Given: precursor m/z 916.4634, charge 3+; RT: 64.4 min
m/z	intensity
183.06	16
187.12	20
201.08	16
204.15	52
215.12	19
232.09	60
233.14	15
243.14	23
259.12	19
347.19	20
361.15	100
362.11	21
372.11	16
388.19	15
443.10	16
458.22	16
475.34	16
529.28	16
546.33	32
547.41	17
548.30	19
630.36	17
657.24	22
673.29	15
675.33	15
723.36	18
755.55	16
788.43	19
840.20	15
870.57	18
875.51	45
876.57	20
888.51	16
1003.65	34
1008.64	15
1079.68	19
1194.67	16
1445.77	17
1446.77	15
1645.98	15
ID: C[Carbamidomethyl]AELEEELKTVTNNLKSLEAQAEK
Estimated probability: 0.99
Mods: carbamidomethylation on C1; Precursor mass error: -0.4 ppm; Explained intensity: 64%; Backbone bonds with an ion: 12 of 23; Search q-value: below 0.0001; From protein: Tropomyosin alpha-1 chain (Tpm1, P58771); Taxon: Mus musculus; Observed mass: 2746.368 Da; Residues the ladder does not order: C1-A2, L4-E6, E7-K9, T10-V11, T12-L15, A22-K24
Labelled peaks: {"a2": 204.15, "b2-NH3": 215.12, "b2": 232.09, "y2-NH3": 259.12, "y3": 347.19, "b3": 361.15, "b3 13C": 362.11, "y4-NH3": 458.22, "y4": 475.34, "y5-NH3": 529.28, "y5": 546.33, "y6": 675.33, "y13²⁺": 723.36, "y7": 788.43, "y8": 875.51, "y8 13C": 876.57, "y9": 1003.65, "y18²⁺": 1008.64, "y13": 1445.77, "y13 13C": 1446.77, "y15": 1645.98}

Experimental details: Origin (species): Mus musculus. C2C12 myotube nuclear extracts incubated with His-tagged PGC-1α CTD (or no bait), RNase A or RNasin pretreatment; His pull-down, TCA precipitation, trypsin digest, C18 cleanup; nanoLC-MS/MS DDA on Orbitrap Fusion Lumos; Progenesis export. Cleavage enzyme: trypsin. Fragment tolerance: 0.5 m/z.